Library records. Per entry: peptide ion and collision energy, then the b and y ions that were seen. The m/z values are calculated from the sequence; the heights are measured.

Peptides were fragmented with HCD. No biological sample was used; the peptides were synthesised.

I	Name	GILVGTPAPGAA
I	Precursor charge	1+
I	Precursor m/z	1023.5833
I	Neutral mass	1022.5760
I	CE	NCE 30
315.166, 100.0 y4 / 483.256, 43.0 y6 / 284.197, 21.0 b3 / 386.203, 7.0 y5 / 584.304, 6.0 y7 /
541.334, 5.0 b6 / 709.424, 4.0 b8 / 171.113, 3.0 b2 / 218.114, 2.0 y3 / 383.265, 2.0 b4 /
740.394, 2.0 y9 / 161.092, 1.0 y2

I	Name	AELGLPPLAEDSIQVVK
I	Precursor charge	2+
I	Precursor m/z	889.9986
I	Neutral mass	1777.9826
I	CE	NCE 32
648.364, 100.0 y12++ / 1295.721, 59.0 y12 / 371.193, 22.0 b4 / 201.087, 12.0 b2 / 1198.668, 11.0 y11 /
599.838, 10.0 y11++ / 988.531, 7.0 y9 / 673.424, 6.0 y6 / 246.181, 5.0 y2 / 314.171, 5.0 b3 /
484.277, 5.0 b5 / 147.113, 4.0 y1 / 917.494, 4.0 y8 / 473.308, 3.0 y4 / 788.451, 3.0 y7 /
1101.615, 3.0 y10 / 345.250, 2.0 y3 / 586.392, 1.0 y5 / 1465.826, 1.0 y14

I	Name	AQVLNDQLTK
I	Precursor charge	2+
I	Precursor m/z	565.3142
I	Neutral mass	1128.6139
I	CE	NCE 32
200.103, 100.0 b2 / 930.525, 61.0 y8 / 831.457, 54.0 y7 / 718.373, 33.0 y6 / 299.171, 24.0 b3 /
248.160, 9.0 y2 / 489.303, 9.0 y4 / 604.330, 9.0 y5 / 361.245, 7.0 y3 / 147.113, 4.0 y1 /
412.255, 1.0 b4 / 416.232, 1.0 y7++